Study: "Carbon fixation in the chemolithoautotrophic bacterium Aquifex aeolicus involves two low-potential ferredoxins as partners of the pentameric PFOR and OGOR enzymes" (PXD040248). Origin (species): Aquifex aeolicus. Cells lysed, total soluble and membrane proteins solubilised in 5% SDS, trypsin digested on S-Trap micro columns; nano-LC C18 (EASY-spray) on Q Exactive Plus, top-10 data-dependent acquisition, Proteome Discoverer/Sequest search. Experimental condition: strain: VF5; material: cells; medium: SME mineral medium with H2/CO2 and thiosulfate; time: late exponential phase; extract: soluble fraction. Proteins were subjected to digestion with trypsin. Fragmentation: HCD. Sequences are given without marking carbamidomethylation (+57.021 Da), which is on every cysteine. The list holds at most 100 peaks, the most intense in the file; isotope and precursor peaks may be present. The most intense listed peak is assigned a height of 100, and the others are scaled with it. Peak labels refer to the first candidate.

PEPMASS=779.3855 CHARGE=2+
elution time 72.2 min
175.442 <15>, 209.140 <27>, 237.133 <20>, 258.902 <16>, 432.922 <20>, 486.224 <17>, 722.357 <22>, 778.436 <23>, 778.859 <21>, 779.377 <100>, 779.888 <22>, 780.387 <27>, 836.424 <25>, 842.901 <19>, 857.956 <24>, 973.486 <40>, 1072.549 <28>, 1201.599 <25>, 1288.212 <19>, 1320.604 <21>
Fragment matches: 836.42 (y7), 973.49 (y8), 1072.55 (y9), 1201.60 (y10), 486.22 (b4), 722.36 (b6), 209.14 (int VH-CO), 237.13 (int VH)
Suggested sequence: DLQEVHVNYSPTR - 90%
PTMs: none
Molecular formula: C67H104N20O23
Calculated monoisotopic mass: 1556.7583 Da
Intensity explained: 38%
Bond coverage: 4 of 12
Protein match: Uncharacterized RNA methyltransferase aq_257 (aq_257, O66617)
Position in protein: 176-188
Species: Aquifex aeolicus